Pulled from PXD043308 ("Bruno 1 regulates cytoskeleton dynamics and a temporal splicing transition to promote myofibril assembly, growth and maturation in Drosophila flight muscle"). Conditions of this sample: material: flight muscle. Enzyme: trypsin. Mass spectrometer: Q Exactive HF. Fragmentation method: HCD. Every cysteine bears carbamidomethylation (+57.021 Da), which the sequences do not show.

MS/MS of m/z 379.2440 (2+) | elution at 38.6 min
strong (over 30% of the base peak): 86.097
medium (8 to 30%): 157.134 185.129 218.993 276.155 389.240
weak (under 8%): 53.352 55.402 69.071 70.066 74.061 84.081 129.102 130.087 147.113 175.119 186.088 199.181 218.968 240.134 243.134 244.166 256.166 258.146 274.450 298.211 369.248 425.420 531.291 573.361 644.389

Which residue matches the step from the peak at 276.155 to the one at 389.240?
The match is leucine or isoleucine (L/I): gap 113.085, residue mass 113.084.

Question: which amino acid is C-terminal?
K, lysine.

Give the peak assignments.
y(1) 147.113, y(2) 276.155, y(3) 389.240, y(5) 573.361, b(2) 185.129, b(3) 256.166, b(4) 369.248, y(1)-H2O 129.102, y(1)-NH3 130.087, y(2)-H2O 258.146, a(2) 157.134, int(LE) 243.134, int(AIL) 298.211, immonium K-NH3 84.081, immonium L/I 86.097

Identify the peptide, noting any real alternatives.
LAAILEK (prob. 0.98)

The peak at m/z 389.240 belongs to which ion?
m/z 389.240: y(3), the last 3 residues (LEK), charge 1+.

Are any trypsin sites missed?
No site was missed.